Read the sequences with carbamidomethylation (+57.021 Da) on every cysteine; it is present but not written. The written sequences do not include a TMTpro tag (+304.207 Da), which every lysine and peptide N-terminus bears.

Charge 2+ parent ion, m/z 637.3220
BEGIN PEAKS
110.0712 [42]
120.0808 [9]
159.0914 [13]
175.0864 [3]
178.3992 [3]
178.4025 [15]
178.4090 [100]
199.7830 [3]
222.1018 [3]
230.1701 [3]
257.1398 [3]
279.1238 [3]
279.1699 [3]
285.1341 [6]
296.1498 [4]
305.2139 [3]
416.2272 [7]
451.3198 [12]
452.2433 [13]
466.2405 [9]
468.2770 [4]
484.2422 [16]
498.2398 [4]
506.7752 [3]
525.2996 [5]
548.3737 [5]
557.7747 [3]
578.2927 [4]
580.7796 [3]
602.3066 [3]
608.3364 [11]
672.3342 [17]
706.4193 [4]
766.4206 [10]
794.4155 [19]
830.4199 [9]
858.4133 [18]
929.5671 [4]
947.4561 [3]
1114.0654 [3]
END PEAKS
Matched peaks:
110.07	imm(H)
120.08	imm(F)
159.09	imm(W)
279.17	y(2)
305.21	tag ion
416.23	y(3)
468.28	b(1)
498.24	b(5) 2+
525.30	b(2)
602.31	y(4)
608.34	b(3)-CH4SO
672.33	b(3)
794.42	b(4)-CH4SO
830.42	a(4)
858.41	b(4)
Possible sequences:
#1 YGM(ox)WHFL [99%]
PTMs: oxidation on M3
Formula: C56[13C]7H85N11[15N]2O13S
Explained intensity: 41%
Cleavages seen: 5 of 6
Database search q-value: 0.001
Protein: NADH dehydrogenase [ubiquinone] 1 alpha subcomplex subunit 10, mitochondrial (NDUFA10, O95299)
Residues: 38-44
Stretches of unproven order: F6-L7

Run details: In terms of species, the sample is from Homo sapiens. Peptides were generated by digestion with trypsin. Fragment spectra were generated by HCD and measured on Orbitrap Fusion Lumos.